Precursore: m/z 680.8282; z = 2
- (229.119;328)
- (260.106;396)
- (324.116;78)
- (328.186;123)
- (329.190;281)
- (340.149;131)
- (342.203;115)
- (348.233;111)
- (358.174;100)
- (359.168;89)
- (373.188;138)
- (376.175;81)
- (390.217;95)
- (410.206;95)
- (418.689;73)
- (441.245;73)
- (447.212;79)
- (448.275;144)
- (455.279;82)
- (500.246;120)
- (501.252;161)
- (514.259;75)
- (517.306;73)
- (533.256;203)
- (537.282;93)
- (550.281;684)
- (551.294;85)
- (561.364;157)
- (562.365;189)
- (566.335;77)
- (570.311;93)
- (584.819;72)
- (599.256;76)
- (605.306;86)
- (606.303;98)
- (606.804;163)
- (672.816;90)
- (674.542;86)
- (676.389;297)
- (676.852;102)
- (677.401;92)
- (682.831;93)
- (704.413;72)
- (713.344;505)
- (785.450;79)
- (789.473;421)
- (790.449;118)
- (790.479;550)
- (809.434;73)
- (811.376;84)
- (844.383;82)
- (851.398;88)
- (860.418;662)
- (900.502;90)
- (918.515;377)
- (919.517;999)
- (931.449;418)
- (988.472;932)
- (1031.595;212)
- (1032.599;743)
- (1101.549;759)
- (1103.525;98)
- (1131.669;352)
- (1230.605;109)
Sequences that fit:
1. MQLGAFYPFMR (99%)
Chemical formula: C64H93N15O14S2 | Mass error: -3.6 ppm | Matched intensity: 37% | Cleavages seen: 6 of 10 | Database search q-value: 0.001
Fragment annotation: 988.472 (y8), 1101.549 (y9), 550.281 (y4), 860.418 (y6), 713.344 (y5), 931.449 (y7), 260.106 (b2), 533.256 (y4-NH3), 606.804 (y10-NH3²⁺), 501.252 (b5), 373.188 (b3), 811.376 (b7)

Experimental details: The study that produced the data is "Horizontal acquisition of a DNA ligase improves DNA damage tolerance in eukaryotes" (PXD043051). The sample originates from Adineta vaga. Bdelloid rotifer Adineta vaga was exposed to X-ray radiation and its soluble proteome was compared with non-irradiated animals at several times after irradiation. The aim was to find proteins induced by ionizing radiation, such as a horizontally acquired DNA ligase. Experimental condition: material: whole animal soluble protein extract. Digestion enzyme: trypsin. Spectra from timsTOF Pro.